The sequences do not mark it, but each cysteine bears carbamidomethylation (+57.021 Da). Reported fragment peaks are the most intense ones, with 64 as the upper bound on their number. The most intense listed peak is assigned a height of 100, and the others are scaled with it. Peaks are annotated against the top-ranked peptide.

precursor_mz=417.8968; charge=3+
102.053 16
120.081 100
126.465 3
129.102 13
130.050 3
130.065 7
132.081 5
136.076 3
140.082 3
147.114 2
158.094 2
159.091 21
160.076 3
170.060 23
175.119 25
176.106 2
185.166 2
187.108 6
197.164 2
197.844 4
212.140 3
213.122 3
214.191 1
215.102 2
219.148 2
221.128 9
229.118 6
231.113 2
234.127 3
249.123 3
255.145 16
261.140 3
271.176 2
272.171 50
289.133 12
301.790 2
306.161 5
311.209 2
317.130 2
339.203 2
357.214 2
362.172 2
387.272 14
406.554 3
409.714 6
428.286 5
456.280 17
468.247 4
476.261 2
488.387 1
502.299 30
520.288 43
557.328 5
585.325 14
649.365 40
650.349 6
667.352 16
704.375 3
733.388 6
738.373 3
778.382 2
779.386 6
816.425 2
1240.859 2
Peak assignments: y1 175.119 | y2 272.171 | y4 520.288 | y5 667.352 | b3 357.214 | b4 456.280 | b5 585.325 | y1-17 158.094 | y2-17 255.145 | y6-18 778.382 | b3-18 339.203 | a2 214.191 | a4 428.286 | a5 557.328 | internal DV-28 187.108 | internal DV 215.102 | internal FT-28 221.128 | internal LD 229.118 | internal FT-18 231.113 | internal FT 249.123 | Imm-F 120.081
Leading candidate: KLDVEFTFPR
Probability: 0.99
Modified residues: none; Share of listed intensity explained: 54%; Cleavages seen: 6 of 9; Protein's organism: Sordaria macrospora

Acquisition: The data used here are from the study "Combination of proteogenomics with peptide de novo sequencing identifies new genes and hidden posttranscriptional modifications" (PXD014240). Material from Sordaria macrospora was analysed. Recorded for this sample: strain: R19027 (wild type); genotype: wild type; genome: PRJNA391581; material: mycelium; time: 7 days; medium: BMM liquid medium; method: trypsin digestion, pH 8. Enzyme: trypsin.